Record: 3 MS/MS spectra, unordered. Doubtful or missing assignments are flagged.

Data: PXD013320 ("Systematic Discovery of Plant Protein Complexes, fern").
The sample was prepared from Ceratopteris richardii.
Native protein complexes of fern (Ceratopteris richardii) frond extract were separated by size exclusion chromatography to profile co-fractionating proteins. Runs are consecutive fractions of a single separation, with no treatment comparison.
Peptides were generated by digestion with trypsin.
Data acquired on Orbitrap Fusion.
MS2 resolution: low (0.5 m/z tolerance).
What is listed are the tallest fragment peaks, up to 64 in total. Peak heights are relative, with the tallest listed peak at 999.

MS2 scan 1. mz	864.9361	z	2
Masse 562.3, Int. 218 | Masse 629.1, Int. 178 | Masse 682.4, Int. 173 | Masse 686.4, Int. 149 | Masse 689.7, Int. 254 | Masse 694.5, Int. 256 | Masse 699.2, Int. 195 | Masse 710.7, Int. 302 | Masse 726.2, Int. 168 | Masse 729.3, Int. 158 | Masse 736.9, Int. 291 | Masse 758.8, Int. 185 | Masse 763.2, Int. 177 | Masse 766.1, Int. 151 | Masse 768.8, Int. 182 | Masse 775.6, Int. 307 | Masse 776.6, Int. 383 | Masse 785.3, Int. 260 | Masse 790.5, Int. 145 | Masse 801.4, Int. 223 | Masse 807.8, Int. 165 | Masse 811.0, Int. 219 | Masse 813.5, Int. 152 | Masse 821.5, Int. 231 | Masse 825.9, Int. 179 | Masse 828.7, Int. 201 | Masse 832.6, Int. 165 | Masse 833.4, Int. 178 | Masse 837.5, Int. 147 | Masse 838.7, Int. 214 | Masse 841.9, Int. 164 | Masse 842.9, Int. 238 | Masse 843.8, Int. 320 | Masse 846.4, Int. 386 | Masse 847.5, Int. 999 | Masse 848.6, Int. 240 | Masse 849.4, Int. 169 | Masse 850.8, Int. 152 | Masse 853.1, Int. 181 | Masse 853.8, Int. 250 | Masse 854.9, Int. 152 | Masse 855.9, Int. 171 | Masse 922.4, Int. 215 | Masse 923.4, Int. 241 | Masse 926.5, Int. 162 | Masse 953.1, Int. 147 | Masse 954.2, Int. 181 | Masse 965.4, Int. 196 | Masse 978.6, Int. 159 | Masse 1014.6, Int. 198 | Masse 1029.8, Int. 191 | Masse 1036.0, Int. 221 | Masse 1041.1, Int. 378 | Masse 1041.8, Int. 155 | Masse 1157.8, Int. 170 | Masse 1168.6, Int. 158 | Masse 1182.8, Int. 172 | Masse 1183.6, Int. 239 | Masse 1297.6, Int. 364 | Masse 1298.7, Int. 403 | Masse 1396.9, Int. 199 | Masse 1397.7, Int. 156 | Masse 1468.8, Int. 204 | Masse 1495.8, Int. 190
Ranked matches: {"NFAVDFLM(ox)GGVSAAVSK": "99%"}
Explained peaks:
- 1297.6: y13
- 775.6: y9
- 694.5: b6
- 562.3: y6
- 922.4: y10
- 1396.9: y14 or b14
- 699.2: y14(2+)
- 1495.8: b15
- 1182.8: y12
- 855.9: prec-H2O(2+)
- 790.5: b7-NH3

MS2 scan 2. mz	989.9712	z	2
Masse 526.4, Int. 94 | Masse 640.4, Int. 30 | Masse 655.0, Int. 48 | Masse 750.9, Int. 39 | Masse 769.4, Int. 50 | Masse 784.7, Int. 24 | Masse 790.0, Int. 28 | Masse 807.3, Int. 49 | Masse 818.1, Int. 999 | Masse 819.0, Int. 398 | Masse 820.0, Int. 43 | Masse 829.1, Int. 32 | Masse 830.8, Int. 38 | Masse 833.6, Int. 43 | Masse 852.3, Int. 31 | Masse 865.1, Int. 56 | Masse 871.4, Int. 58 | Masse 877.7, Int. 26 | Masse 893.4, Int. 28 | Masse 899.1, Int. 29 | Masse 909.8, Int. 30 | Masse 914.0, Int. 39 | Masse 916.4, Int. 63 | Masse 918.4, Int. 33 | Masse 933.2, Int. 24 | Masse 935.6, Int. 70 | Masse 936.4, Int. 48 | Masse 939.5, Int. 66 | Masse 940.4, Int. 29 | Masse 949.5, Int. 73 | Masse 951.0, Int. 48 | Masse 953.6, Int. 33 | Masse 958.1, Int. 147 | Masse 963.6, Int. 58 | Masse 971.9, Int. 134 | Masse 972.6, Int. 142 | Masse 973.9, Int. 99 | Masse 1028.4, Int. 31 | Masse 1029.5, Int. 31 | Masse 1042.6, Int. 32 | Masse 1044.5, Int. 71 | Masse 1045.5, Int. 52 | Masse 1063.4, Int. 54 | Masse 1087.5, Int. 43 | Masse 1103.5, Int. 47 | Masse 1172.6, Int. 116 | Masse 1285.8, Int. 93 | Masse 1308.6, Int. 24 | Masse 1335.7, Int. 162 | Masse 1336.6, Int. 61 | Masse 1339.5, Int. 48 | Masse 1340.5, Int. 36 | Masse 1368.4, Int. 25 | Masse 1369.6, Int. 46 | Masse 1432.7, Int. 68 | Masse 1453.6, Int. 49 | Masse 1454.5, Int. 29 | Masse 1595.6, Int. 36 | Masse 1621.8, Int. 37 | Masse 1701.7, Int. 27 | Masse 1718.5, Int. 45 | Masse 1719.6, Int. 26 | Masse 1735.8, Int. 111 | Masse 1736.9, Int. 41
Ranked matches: {"TPNAYM(ox)LQQFENPANPK": "99%"}
Explained peaks:
- 1172.6: y10
- 1735.8: b15
- 526.4: y5
- 1285.8: y11
- 1044.5: y9
- 1432.7: y12
- 939.5: y16(2+)
- 916.4: y8
- 1063.4: b9
- 769.4: y7
- 807.3: b7
- 1453.6: b12
- 1339.5: b11
- 1736.9: b15+i
- 1621.8: b14
- 1340.5: b11+i
- 918.4: b8-NH3
- 640.4: y6
- 1454.5: b12+i

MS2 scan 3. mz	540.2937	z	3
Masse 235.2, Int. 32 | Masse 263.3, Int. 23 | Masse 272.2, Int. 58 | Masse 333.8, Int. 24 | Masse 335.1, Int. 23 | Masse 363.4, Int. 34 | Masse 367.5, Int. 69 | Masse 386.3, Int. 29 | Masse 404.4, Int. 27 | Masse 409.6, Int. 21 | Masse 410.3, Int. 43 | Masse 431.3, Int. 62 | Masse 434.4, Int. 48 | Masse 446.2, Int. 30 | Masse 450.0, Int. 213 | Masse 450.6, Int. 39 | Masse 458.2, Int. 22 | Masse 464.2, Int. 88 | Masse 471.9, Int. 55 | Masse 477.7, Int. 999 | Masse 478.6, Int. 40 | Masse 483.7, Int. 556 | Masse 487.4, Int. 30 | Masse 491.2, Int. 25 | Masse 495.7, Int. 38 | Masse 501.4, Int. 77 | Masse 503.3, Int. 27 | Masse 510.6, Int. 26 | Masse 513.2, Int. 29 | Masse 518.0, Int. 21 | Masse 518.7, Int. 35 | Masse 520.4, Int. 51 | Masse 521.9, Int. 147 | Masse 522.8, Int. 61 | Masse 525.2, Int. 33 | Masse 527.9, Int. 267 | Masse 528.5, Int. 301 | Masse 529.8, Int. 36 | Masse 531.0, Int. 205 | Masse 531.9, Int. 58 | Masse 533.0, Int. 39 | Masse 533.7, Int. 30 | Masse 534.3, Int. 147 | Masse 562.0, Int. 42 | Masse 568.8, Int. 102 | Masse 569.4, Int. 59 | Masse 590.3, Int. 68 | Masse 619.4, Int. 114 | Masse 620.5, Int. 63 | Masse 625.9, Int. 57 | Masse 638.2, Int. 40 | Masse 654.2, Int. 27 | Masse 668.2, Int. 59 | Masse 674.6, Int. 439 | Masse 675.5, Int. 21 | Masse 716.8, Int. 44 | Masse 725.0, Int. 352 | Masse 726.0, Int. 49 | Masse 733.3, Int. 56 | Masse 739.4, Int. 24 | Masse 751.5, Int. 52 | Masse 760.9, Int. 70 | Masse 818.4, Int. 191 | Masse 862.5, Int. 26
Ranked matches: unknown